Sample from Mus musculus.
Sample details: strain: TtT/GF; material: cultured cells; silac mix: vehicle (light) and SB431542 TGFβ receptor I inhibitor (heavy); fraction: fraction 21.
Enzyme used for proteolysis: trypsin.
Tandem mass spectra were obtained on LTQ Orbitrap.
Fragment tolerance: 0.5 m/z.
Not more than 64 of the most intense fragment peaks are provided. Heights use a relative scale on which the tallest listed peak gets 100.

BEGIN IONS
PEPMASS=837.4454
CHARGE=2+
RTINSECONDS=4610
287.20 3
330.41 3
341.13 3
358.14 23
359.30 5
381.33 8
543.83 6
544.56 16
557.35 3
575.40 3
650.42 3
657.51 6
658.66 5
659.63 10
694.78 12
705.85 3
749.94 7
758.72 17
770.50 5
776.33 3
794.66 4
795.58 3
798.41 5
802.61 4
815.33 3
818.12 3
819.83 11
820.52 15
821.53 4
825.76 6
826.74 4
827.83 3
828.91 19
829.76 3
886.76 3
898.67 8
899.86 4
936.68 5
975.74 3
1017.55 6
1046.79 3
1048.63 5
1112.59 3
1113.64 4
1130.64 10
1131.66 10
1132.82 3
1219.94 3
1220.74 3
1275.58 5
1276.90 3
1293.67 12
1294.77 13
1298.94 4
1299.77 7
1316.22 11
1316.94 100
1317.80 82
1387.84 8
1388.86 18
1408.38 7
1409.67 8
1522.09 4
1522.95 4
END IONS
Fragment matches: 381.33 [y3 +DLK(+6.02)]; 544.56 [y4 +Y]; 657.51 [y5 +L]; 770.50 [y6 +L]; 898.67 [y7 +Q]; 1316.94 [y11]; 1387.84 [y12 +A]; 694.78 [y12 2+]; 758.72 [y13 2+ +Q]; 287.20 [b3 +ASQ]; 358.14 [b4 +A]; 776.33 [b8]; 1017.55 [b10 +QL]; 1130.64 [b11 +L]; 1293.67 [b12 +Y]; 1299.77 [y11-NH3]; 341.13 [b4-NH3]; 1112.59 [b11-H2O]; 1113.64 [b11-NH3]; 1275.58 [b12-H2O]; 359.30 [b4 M+1]; 899.86 [y7 M+1]; 1317.80 [y11 M+1]
Putative IDs: {"ASQAPSSFQLLYDLK(+6.02)": "secure, 99%"}
Modified residues: a heavy SILAC label on K15
Formula: C70[13C]6H118N18O24
Monoisotopic mass: 1672.8768 Da
Precursor error: -0.3 ppm
Intensity explained: 60%
Bond coverage: 8 of 14
Stretches of unproven order: A1-S2, P5-F8, D13-K15